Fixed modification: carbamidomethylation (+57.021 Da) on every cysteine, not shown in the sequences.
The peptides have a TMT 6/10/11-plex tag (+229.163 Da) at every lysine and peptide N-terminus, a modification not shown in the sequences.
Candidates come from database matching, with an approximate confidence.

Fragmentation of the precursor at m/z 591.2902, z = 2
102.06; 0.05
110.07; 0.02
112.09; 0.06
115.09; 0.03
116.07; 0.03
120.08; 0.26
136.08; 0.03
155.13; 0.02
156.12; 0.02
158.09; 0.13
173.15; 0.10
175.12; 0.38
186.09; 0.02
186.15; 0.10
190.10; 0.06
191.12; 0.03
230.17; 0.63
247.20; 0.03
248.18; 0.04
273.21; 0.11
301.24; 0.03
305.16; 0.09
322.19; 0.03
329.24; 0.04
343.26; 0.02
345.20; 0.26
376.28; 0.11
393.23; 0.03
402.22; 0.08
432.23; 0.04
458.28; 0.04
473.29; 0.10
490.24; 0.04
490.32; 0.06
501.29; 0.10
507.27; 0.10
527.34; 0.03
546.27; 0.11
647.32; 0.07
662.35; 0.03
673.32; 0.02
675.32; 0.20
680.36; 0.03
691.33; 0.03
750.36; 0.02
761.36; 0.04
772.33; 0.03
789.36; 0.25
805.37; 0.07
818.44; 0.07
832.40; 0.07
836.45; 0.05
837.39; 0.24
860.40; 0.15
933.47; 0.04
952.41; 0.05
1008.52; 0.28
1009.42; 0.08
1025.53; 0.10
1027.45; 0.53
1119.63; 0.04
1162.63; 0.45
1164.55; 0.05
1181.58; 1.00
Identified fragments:
mz,ion
102.06,E immonium
112.09,R-NH3 immonium
120.08,F immonium
158.09,y1-NH3
175.12,y1
230.17,intact tag
305.16,y2-NH3
322.19,y2
345.20,b1
393.23,y3
432.23,b2
490.24,y4-NH3
507.27,y4
546.27,b3
647.32,a4
675.32,b4
750.36,y6
761.36,a5
772.33,b5-NH3
789.36,b5
832.40,a6
837.39,y7
860.40,b6
1181.58,p
Peptide matches:
- DSNENAFR [almost certain, 99%]
Modified residues: only the fixed ones; Chemical formula: C46[13C]4H77N14[15N]O18; Theoretical neutral mass: 1180.5676 Da; Precursor error: -1.4 ppm; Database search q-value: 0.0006; Source protein: Elongation factor G (fusA, Q0K611); Taxon: Cupriavidus necator; Precursor neutral mass: 1180.566 Da; Cleavage: one end was not made by the enzyme; Order not shown by the fragments: none

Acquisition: Organism(s): Cupriavidus necator H16. Recorded for this sample: strain: H16; material: cells. The proteins were cleaved with trypsin. Analysis was carried out on Q Exactive. Multiply charged fragments may be listed at their singly charged m/z, since the data were charge-deconvoluted.